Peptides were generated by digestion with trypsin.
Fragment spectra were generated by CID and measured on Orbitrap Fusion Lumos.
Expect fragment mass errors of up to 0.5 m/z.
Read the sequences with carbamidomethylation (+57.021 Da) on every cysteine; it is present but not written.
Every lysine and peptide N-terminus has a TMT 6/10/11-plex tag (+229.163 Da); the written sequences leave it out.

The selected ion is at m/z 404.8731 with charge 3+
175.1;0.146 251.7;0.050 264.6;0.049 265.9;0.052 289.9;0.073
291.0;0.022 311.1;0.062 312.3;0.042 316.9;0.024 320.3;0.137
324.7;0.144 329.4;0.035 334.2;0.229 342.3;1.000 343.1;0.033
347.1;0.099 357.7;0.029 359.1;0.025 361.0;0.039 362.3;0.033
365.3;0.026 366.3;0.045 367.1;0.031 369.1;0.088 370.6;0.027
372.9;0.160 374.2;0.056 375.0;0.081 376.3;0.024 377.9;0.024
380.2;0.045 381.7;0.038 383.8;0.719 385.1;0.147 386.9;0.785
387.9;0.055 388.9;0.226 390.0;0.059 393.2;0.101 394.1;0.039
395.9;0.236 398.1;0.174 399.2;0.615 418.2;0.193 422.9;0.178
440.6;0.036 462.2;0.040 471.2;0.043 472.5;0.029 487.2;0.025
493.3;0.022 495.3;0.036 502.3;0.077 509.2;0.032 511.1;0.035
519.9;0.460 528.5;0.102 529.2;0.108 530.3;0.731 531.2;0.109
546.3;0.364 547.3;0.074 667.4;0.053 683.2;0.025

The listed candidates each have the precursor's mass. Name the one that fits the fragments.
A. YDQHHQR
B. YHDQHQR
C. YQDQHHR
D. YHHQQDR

Answer: D
How many b and y ions match? 5 for A, 9 for B, 5 for C and 14 for D.

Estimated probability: 99%
Explained peaks: [(342.3, "y5(2+)"), (530.3, "b2"), (399.2, "parent-H2O(3+)"), (519.9, "b6(2+)"), (546.3, "y4"), (334.2, "b3(2+)"), (418.2, "y3"), (398.1, "b4(2+)"), (175.1, "y1"), (531.2, "b2 iso1"), (529.2, "y4-NH3"), (393.2, "b1"), (347.1, "b6(3+)"), (547.3, "y4 iso1"), (667.4, "b3"), (462.2, "b5(2+)")]